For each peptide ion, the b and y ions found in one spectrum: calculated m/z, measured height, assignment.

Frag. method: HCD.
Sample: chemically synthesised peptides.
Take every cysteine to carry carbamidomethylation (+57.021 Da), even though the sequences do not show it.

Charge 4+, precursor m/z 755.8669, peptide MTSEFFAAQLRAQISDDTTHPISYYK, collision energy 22
233.095 | 26% <b2>
449.170 | 7% <b4>
555.285 | 3% <y9++>
596.238 | 6% <b5>
612.798 | 3% <y10++>
632.315 | 4% <y16+++>
670.009 | 4% <y17+++>
712.695 | 7% <y18+++>
713.828 | 3% <y12++>
736.375 | 21% <y19+++>
743.307 | 3% <b6>
760.054 | 33% <y20+++>
770.408 | 7% <y6>
809.076 | 60% <y21+++>
858.099 | 50% <y22+++>
869.918 | 1% <y15++>
901.113 | 18% <y23+++>
907.467 | 1% <y7>
930.124 | 100% <y24+++>
963.807 | 29% <y25+++>
1139.577 | 3% <y20++>
1213.111 | 1% <y21++>

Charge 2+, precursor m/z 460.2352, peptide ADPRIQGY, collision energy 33
182.081 | 29% <y1>
187.071 | 20% <b2>
239.103 | 20% <y2>
367.203 | 9% <y6++>
440.225 | 3% <b4>
636.346 | 5% <y5>
681.368 | 3% <b6>
733.399 | 100% <y6>
738.389 | 2% <b7>

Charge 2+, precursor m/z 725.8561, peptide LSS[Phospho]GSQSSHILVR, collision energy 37
175.119 | 58% <y1>
201.123 | 10% <b2>
274.187 | 23% <y2>
387.271 | 60% <y3>
406.243 | 5% <y7++>
500.355 | 57% <y4>
513.788 | 10% <y9++>
542.299 | 6% <y10++>
637.414 | 42% <y5>
724.446 | 55% <y6>
811.478 | 100% <y7>
939.537 | 42% <y8>
1026.569 | 20% <y9>
1083.591 | 44% <y10>

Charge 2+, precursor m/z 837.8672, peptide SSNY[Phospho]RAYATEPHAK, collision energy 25
218.150 | 10% <y2>
355.209 | 7% <y3>
452.262 | 98% <y4>
581.304 | 10% <y5>
682.352 | 14% <y6>
688.245 | 9% <b5>
729.296 | 66% <b12++>
750.835 | 19% <y12++>
753.389 | 15% <y7>
759.282 | 6% <b6>
764.814 | 81% <b13++>
916.452 | 8% <y8>
922.345 | 13% <b7>
987.489 | 6% <y9>
993.383 | 15% <b8>
1094.430 | 17% <b9>
1223.473 | 100% <b10>
1457.585 | 6% <b12>

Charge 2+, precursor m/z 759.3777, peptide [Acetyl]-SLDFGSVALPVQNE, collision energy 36
148.060 | 11% <y1>
243.134 | 13% <b2>
262.103 | 18% <y2>
358.161 | 100% <b3>
390.162 | 23% <y3>
489.230 | 3% <y4>
505.229 | 39% <b4>
562.251 | 23% <b5>
586.283 | 85% <y5>
649.283 | 9% <b6>
699.367 | 14% <y6>
748.351 | 3% <b7>
819.388 | 5% <b8>